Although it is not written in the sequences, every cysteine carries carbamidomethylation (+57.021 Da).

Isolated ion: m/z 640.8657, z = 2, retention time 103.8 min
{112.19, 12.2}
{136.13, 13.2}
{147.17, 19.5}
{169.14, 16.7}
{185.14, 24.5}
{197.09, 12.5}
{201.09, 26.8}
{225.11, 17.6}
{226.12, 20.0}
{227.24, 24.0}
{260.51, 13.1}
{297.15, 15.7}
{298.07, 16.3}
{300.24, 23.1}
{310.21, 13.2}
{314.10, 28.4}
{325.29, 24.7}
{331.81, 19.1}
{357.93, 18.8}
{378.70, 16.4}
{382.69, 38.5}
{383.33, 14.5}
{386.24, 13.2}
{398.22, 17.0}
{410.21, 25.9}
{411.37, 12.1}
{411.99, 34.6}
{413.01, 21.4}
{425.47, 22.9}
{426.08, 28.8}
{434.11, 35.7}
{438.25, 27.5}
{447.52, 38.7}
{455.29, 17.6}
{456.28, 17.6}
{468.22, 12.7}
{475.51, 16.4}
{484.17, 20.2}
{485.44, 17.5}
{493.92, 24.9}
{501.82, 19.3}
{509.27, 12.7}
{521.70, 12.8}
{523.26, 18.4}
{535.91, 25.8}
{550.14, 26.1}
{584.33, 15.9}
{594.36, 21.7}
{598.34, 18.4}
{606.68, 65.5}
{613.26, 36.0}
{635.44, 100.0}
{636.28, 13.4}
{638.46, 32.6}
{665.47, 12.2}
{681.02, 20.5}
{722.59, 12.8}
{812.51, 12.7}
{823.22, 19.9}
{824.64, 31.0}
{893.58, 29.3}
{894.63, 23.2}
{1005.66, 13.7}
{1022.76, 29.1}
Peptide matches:
1) GAPVLNAVVAELAG - 90%
PTMs: none
Chemical formula: C57H97N15O18
Calculated monoisotopic mass: 1279.7136 Da
Matched intensity: 10%
Cleavages seen: 5 of 13
Order not shown by the fragments: G1-P3, N6-V8, V9-L12, A13-G14
Annotated peaks:
{112.19, 12.2} [n/a]
{136.13, 13.2} [n/a]
{147.17, 19.5} [y2]
{169.14, 16.7} [n/a]
{185.14, 24.5} [n/a]
{197.09, 12.5} [n/a]
{201.09, 26.8} [n/a]
{225.11, 17.6} [n/a]
{226.12, 20.0} [b3]
{227.24, 24.0} [n/a]
{260.51, 13.1} [n/a]
{297.15, 15.7} [a4]
{298.07, 16.3} [n/a]
{300.24, 23.1} [n/a]
{310.21, 13.2} [n/a]
{314.10, 28.4} [n/a]
{325.29, 24.7} [b4]
{331.81, 19.1} [n/a]
{357.93, 18.8} [n/a]
{378.70, 16.4} [n/a]
{382.69, 38.5} [n/a]
{383.33, 14.5} [n/a]
{386.24, 13.2} [n/a]
{398.22, 17.0} [n/a]
{410.21, 25.9} [a5]
{411.37, 12.1} [n/a]
{411.99, 34.6} [n/a]
{413.01, 21.4} [n/a]
{425.47, 22.9} [n/a]
{426.08, 28.8} [n/a]
{434.11, 35.7} [n/a]
{438.25, 27.5} [b5]
{447.52, 38.7} [n/a]
{455.29, 17.6} [n/a]
{456.28, 17.6} [n/a]
{468.22, 12.7} [n/a]
{475.51, 16.4} [n/a]
{484.17, 20.2} [n/a]
{485.44, 17.5} [n/a]
{493.92, 24.9} [n/a]
{501.82, 19.3} [n/a]
{509.27, 12.7} [n/a]
{521.70, 12.8} [n/a]
{523.26, 18.4} [n/a]
{535.91, 25.8} [n/a]
{550.14, 26.1} [n/a]
{584.33, 15.9} [n/a]
{594.36, 21.7} [n/a]
{598.34, 18.4} [n/a]
{606.68, 65.5} [n/a]
{613.26, 36.0} [n/a]
{635.44, 100.0} [n/a]
{636.28, 13.4} [n/a]
{638.46, 32.6} [n/a]
{665.47, 12.2} [n/a]
{681.02, 20.5} [n/a]
{722.59, 12.8} [b8]
{812.51, 12.7} [n/a]
{823.22, 19.9} [n/a]
{824.64, 31.0} [n/a]
{893.58, 29.3} [n/a]
{894.63, 23.2} [n/a]
{1005.66, 13.7} [n/a]
{1022.76, 29.1} [n/a]

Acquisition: The analysed material came from Methylorubrum extorquens PA1. The sample: strain: PA1; material: bacterial cells. Digest: trypsin. Note that the data were acquired on Orbitrap Fusion with HCD fragmentation. Expect fragment mass errors of up to 0.5 m/z.